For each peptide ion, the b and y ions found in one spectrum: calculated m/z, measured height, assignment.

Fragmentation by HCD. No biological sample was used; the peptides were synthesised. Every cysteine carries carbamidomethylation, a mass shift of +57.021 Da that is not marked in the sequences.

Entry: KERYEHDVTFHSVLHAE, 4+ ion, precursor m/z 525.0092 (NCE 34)
- 148.06 | 1000 = y1
- 219.10 | 445 = y2
- 353.68 | 37 = b5²⁺
- 356.16 | 346 = y3
- 396.70 | 161 = y7²⁺
- 422.21 | 253 = b6²⁺
- 464.56 | 61 = y12³⁺
- 469.24 | 162 = y4
- 470.24 | 86 = y8²⁺
- 479.72 | 375 = b7²⁺
- 481.57 | 178 = b11³⁺
- 510.58 | 300 = b12³⁺
- 520.76 | 627 = y9²⁺
- 529.26 | 256 = b8²⁺
- 543.60 | 111 = b13³⁺
- 568.31 | 108 = y5
- 570.30 | 55 = y10²⁺
- 579.78 | 278 = b9²⁺
- 581.29 | 156 = b14³⁺
- 627.81 | 82 = y11²⁺
- 653.31 | 233 = b10²⁺
- 655.34 | 418 = y6
- 706.35 | 114 = b5
- 721.84 | 75 = b11²⁺
- 765.36 | 157 = b12²⁺
- 792.40 | 136 = y7
- 814.89 | 111 = b13²⁺
- 871.44 | 161 = b14²⁺

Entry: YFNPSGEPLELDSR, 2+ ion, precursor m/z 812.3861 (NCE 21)
- 175.12 | 12 = y1
- 262.15 | 136 = y2
- 311.14 | 393 = b2
- 377.18 | 68 = y3
- 415.22 | 15 = y7²⁺
- 425.18 | 647 = b3
- 490.26 | 90 = y4
- 522.23 | 25 = b4
- 551.77 | 13 = y10²⁺
- 600.30 | 551 = y11²⁺
- 609.27 | 40 = b5
- 619.30 | 44 = y5
- 657.32 | 1000 = y12²⁺
- 666.29 | 29 = b6
- 730.85 | 44 = y13²⁺
- 732.39 | 8 = y6
- 795.33 | 219 = b7
- 829.44 | 474 = y7
- 892.38 | 4 = b8
- 958.48 | 44 = y8
- 1005.47 | 13 = b9
- 1015.51 | 106 = y9
- 1102.54 | 64 = y10
- 1134.51 | 25 = b10
- 1199.59 | 678 = y11
- 1247.59 | 15 = b11
- 1313.63 | 101 = y12
- 1362.62 | 23 = b12
- 1449.65 | 2 = b13
- 1460.70 | 3 = y13

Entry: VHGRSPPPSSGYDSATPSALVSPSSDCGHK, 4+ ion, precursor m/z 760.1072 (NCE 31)
- 237.13 | 186 = b2
- 284.17 | 40 = y2
- 317.67 | 41 = b6²⁺
- 366.20 | 146 = b7²⁺
- 444.19 | 317 = y8²⁺
- 450.26 | 41 = b4
- 458.24 | 38 = b9²⁺
- 487.70 | 218 = y9²⁺
- 501.22 | 161 = y4
- 530.27 | 70 = b11²⁺
- 532.92 | 82 = b16³⁺
- 537.29 | 88 = b5
- 605.94 | 46 = y18³⁺
- 611.80 | 57 = b12²⁺
- 634.34 | 37 = b6
- 669.32 | 203 = b13²⁺
- 703.28 | 119 = y6
- 712.83 | 141 = b14²⁺
- 721.34 | 98 = y14²⁺
- 748.35 | 322 = b15²⁺
- 771.86 | 43 = y15²⁺
- 798.87 | 820 = b16²⁺
- 887.37 | 762 = y8
- 890.92 | 102 = b18²⁺
- 926.43 | 371 = b19²⁺
- 974.40 | 1000 = y9
- 982.98 | 274 = b20²⁺
- 1032.51 | 49 = b21²⁺
- 1059.53 | 68 = b11
- 1073.47 | 323 = y10
- 1076.03 | 36 = b22²⁺
- 1186.55 | 92 = y11
- 1441.67 | 73 = y14
- 1495.69 | 43 = b15

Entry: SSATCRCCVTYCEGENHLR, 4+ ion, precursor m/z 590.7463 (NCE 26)
- 175.07 | 214 = b2
- 175.12 | 27 = y1
- 246.11 | 16 = b3
- 288.20 | 24 = y2
- 347.16 | 22 = b4
- 363.19 | 69 = y6²⁺
- 427.71 | 20 = y7²⁺
- 492.18 | 30 = b8²⁺
- 507.72 | 170 = y8²⁺
- 539.30 | 33 = y4
- 541.71 | 24 = b9²⁺
- 589.26 | 251 = y9²⁺
- 618.60 | 125 = y14³⁺
- 639.78 | 456 = y10²⁺
- 671.94 | 284 = y15³⁺
- 689.31 | 109 = y11²⁺
- 705.63 | 650 = y16³⁺
- 725.37 | 168 = y6
- 729.30 | 1000 = y17³⁺
- 758.32 | 187 = y18³⁺
- 854.41 | 123 = y7
- 1014.44 | 152 = y8
- 1177.51 | 27 = y9

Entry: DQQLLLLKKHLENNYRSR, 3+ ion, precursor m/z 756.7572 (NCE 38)
- 175.12 | 1000 = y1
- 244.09 | 469 = b2
- 372.15 | 221 = b3
- 485.24 | 60 = b4
- 594.80 | 122 = y9²⁺
- 598.32 | 84 = b5
- 658.84 | 126 = y10²⁺
- 722.89 | 151 = y11²⁺
- 779.43 | 215 = y12²⁺
- 809.40 | 68 = y6
- 835.98 | 233 = y13²⁺
- 892.52 | 295 = y14²⁺
- 938.44 | 62 = y7
- 949.06 | 171 = y15²⁺

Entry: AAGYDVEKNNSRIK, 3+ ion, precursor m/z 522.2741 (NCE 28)
- 143.08 | 139 = b2
- 147.11 | 70 = y1
- 200.10 | 33 = b3
- 363.17 | 13 = b4
- 478.19 | 9 = b5
- 494.78 | 35 = y8²⁺
- 601.83 | 233 = y10²⁺
- 617.37 | 14 = y5
- 683.36 | 100 = y11²⁺
- 709.85 | 32 = b13²⁺
- 711.87 | 1000 = y12²⁺
- 731.42 | 30 = y6
- 747.39 | 224 = y13²⁺

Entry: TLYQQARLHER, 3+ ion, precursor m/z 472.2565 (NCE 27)
- 175.12 | 29 = y1
- 215.14 | 74 = b2
- 304.16 | 2 = y2
- 355.71 | 5 = y5²⁺
- 378.20 | 3 = b3
- 391.23 | 15 = y6²⁺
- 455.25 | 44 = y7²⁺
- 519.28 | 140 = y8²⁺
- 554.30 | 6 = y4
- 556.30 | 2 = b9²⁺
- 600.82 | 1000 = y9²⁺
- 620.83 | 2 = b10²⁺
- 657.36 | 86 = y10²⁺

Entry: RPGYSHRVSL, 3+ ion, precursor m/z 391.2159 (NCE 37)
- 110.07 | 506 = imm. H
- 132.10 | 158 = y1
- 219.13 | 115 = y2
- 254.16 | 216 = b2
- 306.18 | 108 = y5²⁺
- 311.18 | 1000 = b3
- 349.67 | 68 = b6²⁺
- 427.72 | 207 = b7²⁺
- 474.25 | 273 = b4
- 474.30 | 237 = y4
- 477.26 | 29 = b8²⁺
- 520.77 | 31 = b9²⁺
- 561.28 | 200 = b5
- 611.36 | 312 = y5
- 698.39 | 185 = y6
- 861.46 | 25 = y7
- 918.48 | 99 = y8
- 1015.53 | 19 = y9

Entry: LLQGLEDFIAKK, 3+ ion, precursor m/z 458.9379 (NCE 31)
- 147.11 | 629 = y1
- 227.18 | 671 = b2
- 230.17 | 40 = y4²⁺
- 275.21 | 505 = y2
- 303.70 | 163 = y5²⁺
- 346.24 | 1000 = y3
- 355.23 | 123 = b3
- 361.22 | 120 = y6²⁺
- 412.26 | 126 = b4
- 425.74 | 214 = y7²⁺
- 459.33 | 455 = y4
- 482.28 | 146 = y8²⁺
- 510.79 | 975 = y9²⁺
- 525.34 | 51 = b5
- 574.82 | 614 = y10²⁺
- 606.40 | 520 = y5
- 631.36 | 574 = y11²⁺
- 721.42 | 689 = y6
- 769.41 | 85 = b7
- 850.47 | 654 = y7
- 963.55 | 126 = y8
- 1020.57 | 626 = y9

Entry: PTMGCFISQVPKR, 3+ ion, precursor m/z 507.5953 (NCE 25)
- 175.12 | 87 = y1
- 199.11 | 302 = b2
- 200.64 | 84 = y3²⁺
- 250.17 | 21 = y4²⁺
- 330.15 | 22 = b3
- 357.72 | 162 = y6²⁺
- 400.27 | 591 = y3
- 414.26 | 24 = y7²⁺
- 487.79 | 45 = y8²⁺
- 499.34 | 202 = y4
- 547.20 | 165 = b5
- 567.81 | 99 = y9²⁺
- 596.32 | 529 = y10²⁺
- 627.39 | 219 = y5
- 661.84 | 1000 = y11²⁺
- 694.27 | 402 = b6
- 712.36 | 704 = y12²⁺
- 714.43 | 720 = y6
- 807.35 | 98 = b7
- 827.51 | 97 = y7
- 974.58 | 48 = y8
- 1022.44 | 72 = b9

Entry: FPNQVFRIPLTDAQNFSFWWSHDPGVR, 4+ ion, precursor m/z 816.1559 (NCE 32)
- 175.12 | 111 = y1
- 245.13 | 74 = b2
- 340.68 | 66 = y6²⁺
- 359.17 | 38 = b3
- 384.19 | 61 = y7²⁺
- 428.26 | 1000 = y4
- 445.24 | 66 = b7²⁺
- 477.23 | 67 = y8²⁺
- 487.23 | 32 = b4
- 501.78 | 38 = b8²⁺
- 543.29 | 64 = y5
- 550.31 | 27 = b9²⁺
- 570.27 | 62 = y9²⁺
- 586.30 | 48 = b5
- 606.85 | 44 = b10²⁺
- 657.37 | 17 = b11²⁺
- 680.35 | 92 = y6
- 714.89 | 71 = b12²⁺
- 733.37 | 15 = b6
- 750.40 | 58 = b13²⁺
- 760.86 | 29 = y12²⁺
- 767.38 | 212 = y7
- 814.43 | 52 = b14²⁺
- 817.88 | 54 = y13²⁺
- 871.45 | 48 = b15²⁺
- 881.91 | 21 = y14²⁺
- 889.47 | 28 = b7
- 892.78 | 26 = y22³⁺
- 925.80 | 25 = y23³⁺
- 944.99 | 20 = b16²⁺
- 953.46 | 179 = y8
- 1002.55 | 79 = b8
- 1006.50 | 42 = y25³⁺
- 1025.46 | 41 = y17²⁺
- 1139.54 | 76 = y9
- 1286.61 | 33 = y10
- 1373.64 | 32 = y11

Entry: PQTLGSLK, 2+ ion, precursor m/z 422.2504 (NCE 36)
- 147.11 | 1000 = y1
- 226.12 | 965 = b2
- 260.20 | 505 = y2
- 327.17 | 383 = b3
- 347.23 | 342 = y3
- 404.25 | 871 = y4
- 440.25 | 40 = b4
- 497.27 | 27 = b5
- 517.33 | 446 = y5
- 584.30 | 38 = b6
- 618.38 | 743 = y6
- 746.44 | 246 = y7